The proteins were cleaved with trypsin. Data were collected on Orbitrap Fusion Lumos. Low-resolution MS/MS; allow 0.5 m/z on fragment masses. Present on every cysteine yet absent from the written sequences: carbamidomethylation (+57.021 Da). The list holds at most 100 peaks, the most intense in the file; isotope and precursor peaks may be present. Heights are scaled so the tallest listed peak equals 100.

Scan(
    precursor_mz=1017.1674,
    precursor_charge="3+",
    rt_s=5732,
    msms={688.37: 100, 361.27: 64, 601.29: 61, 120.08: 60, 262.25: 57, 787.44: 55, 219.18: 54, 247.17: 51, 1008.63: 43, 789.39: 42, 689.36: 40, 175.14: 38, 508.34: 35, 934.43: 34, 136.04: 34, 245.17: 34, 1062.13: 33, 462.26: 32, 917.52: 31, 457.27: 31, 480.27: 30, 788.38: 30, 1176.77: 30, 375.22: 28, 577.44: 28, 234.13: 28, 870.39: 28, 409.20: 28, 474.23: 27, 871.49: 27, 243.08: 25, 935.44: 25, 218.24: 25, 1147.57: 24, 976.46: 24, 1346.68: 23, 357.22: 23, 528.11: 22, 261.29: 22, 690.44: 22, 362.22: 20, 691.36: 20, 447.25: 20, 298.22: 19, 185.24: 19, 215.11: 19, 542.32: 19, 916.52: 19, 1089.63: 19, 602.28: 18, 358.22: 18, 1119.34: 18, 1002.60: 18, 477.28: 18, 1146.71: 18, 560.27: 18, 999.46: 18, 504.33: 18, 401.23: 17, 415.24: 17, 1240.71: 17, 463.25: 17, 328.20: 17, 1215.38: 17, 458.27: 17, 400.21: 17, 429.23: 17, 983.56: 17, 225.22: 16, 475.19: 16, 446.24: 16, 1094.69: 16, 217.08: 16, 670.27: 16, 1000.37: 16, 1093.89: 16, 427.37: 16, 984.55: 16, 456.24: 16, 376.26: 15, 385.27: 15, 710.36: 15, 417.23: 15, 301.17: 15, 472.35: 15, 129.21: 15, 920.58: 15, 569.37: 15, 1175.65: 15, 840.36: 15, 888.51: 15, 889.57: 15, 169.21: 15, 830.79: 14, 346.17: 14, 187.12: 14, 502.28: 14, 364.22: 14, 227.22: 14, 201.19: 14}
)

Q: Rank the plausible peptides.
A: VFNFIENPYRPVTFDYLM(+15.99)VSPQNSR, 99%

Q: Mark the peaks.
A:
y6 688.37
b3 361.27
y5 601.29
F immonium 120.08
y2 262.25
y7 787.44
a2 219.18
b2 247.17
b13++ 789.39
y6 isotope 689.36
y1 175.14
b4 508.34
y8 934.43
Y immonium 136.04
y2-NH3 245.17
y7 isotope 788.38
y8 isotope 935.44
b3 isotope 362.22
y5 isotope 602.28
y4 504.33
y20++ 1215.38
y18++ 1093.89
y3 376.26
y5++ 301.17
b15++ 920.58

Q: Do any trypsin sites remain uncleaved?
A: Zero missed sites.

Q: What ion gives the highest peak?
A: m/z 688.37 is assigned as y6, that is, the last 6 residues (SPQNSR), charge 1+.

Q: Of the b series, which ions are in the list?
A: b2, b3, b4, b13 and b15.

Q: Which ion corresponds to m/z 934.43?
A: m/z 934.43, ion y8, the last 8 residues (MVSPQNSR), charge 1+.